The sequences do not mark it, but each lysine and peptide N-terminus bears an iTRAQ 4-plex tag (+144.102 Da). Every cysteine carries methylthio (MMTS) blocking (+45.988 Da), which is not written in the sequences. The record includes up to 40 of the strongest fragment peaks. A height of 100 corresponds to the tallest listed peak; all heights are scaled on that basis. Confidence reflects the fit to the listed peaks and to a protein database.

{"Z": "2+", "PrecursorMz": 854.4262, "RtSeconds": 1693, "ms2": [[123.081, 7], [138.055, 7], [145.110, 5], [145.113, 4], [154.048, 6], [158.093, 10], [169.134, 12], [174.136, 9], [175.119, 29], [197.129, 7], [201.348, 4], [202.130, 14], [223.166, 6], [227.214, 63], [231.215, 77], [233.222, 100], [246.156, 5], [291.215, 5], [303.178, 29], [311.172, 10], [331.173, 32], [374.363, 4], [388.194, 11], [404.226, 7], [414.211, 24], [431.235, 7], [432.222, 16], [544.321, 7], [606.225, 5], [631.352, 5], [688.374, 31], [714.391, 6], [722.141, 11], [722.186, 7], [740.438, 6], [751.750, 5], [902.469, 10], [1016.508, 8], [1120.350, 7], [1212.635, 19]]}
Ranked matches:
- GETPVNSTM(ox)SIGQAR, probability 98%
Explained intensity: 39% | Bonds covered: 8 of 14 | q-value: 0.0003 | Taxon: Mus musculus | Precursor neutral mass: 1706.838 Da | Order not shown by the fragments: P4-M9, G12-Q13
Identified fragments:
y1+	175.119
y2+	246.156
y4+	431.235
y5+	544.321
y6+	631.352
b1+	202.130
b2+	331.173
b3+	432.222
y1-NH3+	158.093
y7-CH4SO+	714.391
y9-CH4SO+	902.469
y10-CH4SO+	1016.508
y12-CH4SO+	1212.635
b3-H2O+	414.211
a1+	174.136
a2+	303.178
a3+	404.226
int(PVN)	311.172
tag ion	145.110

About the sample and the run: The sample was sourced from Mus musculus. Sample details: strain: 129S1 background; material: striatal synaptosomes; itraq channels: wild type and Igf2 enhancer knockout striatum pools. The digestion used trypsin. MS/MS acquired on Q Exactive.